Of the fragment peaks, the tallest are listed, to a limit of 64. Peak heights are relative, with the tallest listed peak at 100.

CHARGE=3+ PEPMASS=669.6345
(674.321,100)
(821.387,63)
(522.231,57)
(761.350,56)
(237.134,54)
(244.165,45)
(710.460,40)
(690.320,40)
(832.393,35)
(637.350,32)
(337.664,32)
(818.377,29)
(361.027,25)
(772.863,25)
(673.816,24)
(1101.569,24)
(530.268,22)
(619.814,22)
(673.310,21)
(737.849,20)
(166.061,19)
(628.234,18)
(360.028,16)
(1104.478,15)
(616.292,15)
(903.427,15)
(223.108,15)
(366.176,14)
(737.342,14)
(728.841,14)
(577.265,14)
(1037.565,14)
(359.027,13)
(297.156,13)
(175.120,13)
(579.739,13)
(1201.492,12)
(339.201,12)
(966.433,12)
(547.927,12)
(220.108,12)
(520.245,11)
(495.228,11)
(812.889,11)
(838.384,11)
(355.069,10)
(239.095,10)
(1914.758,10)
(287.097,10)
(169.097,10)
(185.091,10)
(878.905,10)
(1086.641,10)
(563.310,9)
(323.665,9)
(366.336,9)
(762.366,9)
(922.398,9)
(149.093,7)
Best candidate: RYSDPAQNGDAASPGSGSNR
Posterior probability: 99%
Chemical formula: C79H123N29O33
Cleavages seen: 11 of 19
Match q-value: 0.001
Observed mass: 2005.882 Da
Annotation:
m/z 175.12: y1 +R
m/z 520.25: y5
m/z 577.27: y6 +G
m/z 674.32: y7 +P
m/z 337.66: y7^2+
m/z 761.35: y8 +S
m/z 832.39: y9 +A
m/z 903.43: y10 +A
m/z 522.23: b4
m/z 690.32: b6 +PA
m/z 818.38: b7 +Q
m/z 495.23: b9^2+ +NG
m/z 1104.48: b10 +D
m/z 579.74: b11-NH3^2+
m/z 287.10: internal-NGD
m/z 297.16: internal-PAQ

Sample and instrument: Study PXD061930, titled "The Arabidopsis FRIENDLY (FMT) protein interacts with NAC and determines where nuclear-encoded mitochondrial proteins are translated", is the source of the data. The sample was prepared from Arabidopsis thaliana. Sample details: material: seedlings; time: 8 days growth, 6 h biotin labelling; medium: liquid medium; extract: streptavidin-purified biotinylated proteins, on-bead trypsin digest. The proteins underwent trypsin digestion. The peptides were measured on Q Exactive Plus.